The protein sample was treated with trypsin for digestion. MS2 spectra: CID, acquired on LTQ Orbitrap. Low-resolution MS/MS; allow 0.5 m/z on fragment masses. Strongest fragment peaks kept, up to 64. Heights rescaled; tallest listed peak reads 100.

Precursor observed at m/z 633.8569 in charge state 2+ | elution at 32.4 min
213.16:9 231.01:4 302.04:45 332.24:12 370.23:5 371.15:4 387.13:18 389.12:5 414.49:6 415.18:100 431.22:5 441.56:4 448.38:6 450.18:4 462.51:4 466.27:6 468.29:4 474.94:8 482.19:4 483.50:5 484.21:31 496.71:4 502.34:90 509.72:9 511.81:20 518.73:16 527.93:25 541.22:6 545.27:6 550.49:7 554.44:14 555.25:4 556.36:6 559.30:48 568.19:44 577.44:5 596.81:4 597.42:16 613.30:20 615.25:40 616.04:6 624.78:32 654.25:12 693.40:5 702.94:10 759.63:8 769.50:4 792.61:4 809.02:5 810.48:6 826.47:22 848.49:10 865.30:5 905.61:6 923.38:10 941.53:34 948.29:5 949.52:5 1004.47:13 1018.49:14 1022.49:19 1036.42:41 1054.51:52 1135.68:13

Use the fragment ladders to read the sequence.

At charge 2+, a precursor m/z of 633.8569 gives a neutral mass of 1265.699 Da.

y fragments, read from the C-terminus, starting with one water and one proton (19.018):
y2 231.01: +211.99 = perhaps D + P, or L/I + V (order unknown)
y 556.36: +325.35 = residues not identified by this step
y 613.30: +56.94 = G
y 769.50: +156.20 = perhaps R, or G + V (order unknown)
y 826.47: +56.97 = G
y 941.53: +115.06 = D
y 1054.51: +112.98 = L/I
From the final y ion to the whole peptide (MH+): 212.20 = perhaps D + P, or L/I + V (order unknown)

Take a proton (1.007) as the start and read the b series from the N-terminus:
b2 213.16: +212.15 = perhaps D + P, or L/I + V (order unknown)
b 654.25: +441.09 = residues not identified by this step
b 848.49: +194.24 = perhaps G + H, or P + P (order unknown)
b 949.52: +101.03 = T
b 1036.42: +86.90 = S
b 1135.68: +99.26 = V
From the end of the b ladder to the whole peptide (MH+, less water): 113.02 = L/I

Given the precursor mass, the b ion at 848.49 and the y ion at 556.36 break bonds that are 137.14 apart: H

Sequence with mass gaps: [gap 212.15]LDG[gap 156.20]GHTSVL. L is written for L/I.

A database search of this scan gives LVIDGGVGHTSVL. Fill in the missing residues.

LV accounts for the 212.15 gap (calc. 212.152).
GV accounts for the 156.20 gap (calc. 156.090).
Its calculated mass is 1265.698 Da, and the precursor gives 1265.699.

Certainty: almost certain, 99%
Peak assignments: b2 (213.16), y2 (231.01), b11++ or y11-H2O++ (518.73), y11++ (527.93), y5 (556.36), b12++ or y12-H2O++ (568.19), y12++ (577.44), y6 (613.30), prec-H2O++ (624.78), b7 (654.25), b8-H2O (693.40), y8 (769.50), y9 (826.47), b9 (848.49), y10-H2O (923.38), y10 (941.53), b10 (949.52), b11-H2O (1018.49), b11 (1036.42), y11 (1054.51), b12 (1135.68)